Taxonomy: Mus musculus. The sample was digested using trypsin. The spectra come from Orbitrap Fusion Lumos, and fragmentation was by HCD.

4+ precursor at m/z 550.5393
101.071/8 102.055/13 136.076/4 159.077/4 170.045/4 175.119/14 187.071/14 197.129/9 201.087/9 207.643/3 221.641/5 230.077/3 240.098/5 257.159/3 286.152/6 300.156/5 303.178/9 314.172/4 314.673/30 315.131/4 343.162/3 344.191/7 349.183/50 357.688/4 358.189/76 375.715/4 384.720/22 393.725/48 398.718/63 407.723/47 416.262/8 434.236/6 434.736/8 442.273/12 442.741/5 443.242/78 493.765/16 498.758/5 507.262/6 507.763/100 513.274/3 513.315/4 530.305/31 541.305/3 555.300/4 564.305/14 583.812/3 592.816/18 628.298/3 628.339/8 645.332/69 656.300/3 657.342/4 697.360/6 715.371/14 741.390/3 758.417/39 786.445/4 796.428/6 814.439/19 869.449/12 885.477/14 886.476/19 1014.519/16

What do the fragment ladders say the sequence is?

The 4+ precursor at m/z 550.5393 corresponds to a neutral mass of 2198.128 Da.

y ladder (C-terminus first), start = water + proton (19.018):
y1 175.119: +156.101 = R
y2 303.178: +128.059 = Q
y3 416.262: +113.084 = L/I
y4 530.305: +114.043 = N
y5 645.332: +115.027 = D
y6 758.417: +113.085 = L/I
y7 886.476: +128.059 = Q
Subtract the last y ion from the whole peptide (MH+): 1312.66 = a gap, not read here

b series | from N-terminus | start H+ (1.007):
b1 442.273: +441.266 = H with the terminal +304.21
b2 513.315: +71.042 = A
b3 628.339: +115.024 = D
b4 715.371: +87.032 = S
b5 814.439: +99.068 = V
b6 885.477: +71.038 = A
b7 1014.519: +129.042 = E

Across the two ladders, b 1014.519 to the complement of y 886.476: 299.15 = a mass that would fit L/I + W

That gives [TMTpro]-HADSVAE[gap 299.15]QLDNLQR; these steps do not settle the rest. L = Leu or Ile.

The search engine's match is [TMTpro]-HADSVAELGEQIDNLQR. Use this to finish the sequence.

Gap 299.15 -> LGE (299.148)
Whole peptide: calculated 2198.125 Da, measured 2198.128.

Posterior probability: 99%
Fragment matches:
imm Q: 101.071
imm E: 102.055
int AD-28: 159.077
y1: 175.119
int AD: 187.071
int AE: 201.087
b1^2+: 221.641
int DN: 230.077
b2^2+: 257.159
y2-17: 286.152
int VAE: 300.156
y2: 303.178
int AEL: 314.172
b3^2+: 314.673
int GEQ: 315.131
int IDN: 343.162
b4-18^2+: 349.183
b4^2+: 358.189
b5-18^2+: 398.718
b5^2+: 407.723
y3: 416.262
b6-18^2+: 434.236
y7-18^2+: 434.736
b1: 442.273
b6^2+: 443.242
b7-18^2+: 498.758
b7^2+: 507.763
y4-17: 513.274
b2: 513.315
y4: 530.305
b8-18^2+: 555.300
b8^2+: 564.305
b9-18^2+: 583.812
b9^2+: 592.816
b3: 628.339
y5: 645.332
b10^2+: 657.342
b4-18: 697.360
b4: 715.371
y6-17: 741.390
y6: 758.417
a5: 786.445
b5-18: 796.428
b5: 814.439
y7-17: 869.449
b6: 885.477
y7: 886.476
b7: 1014.519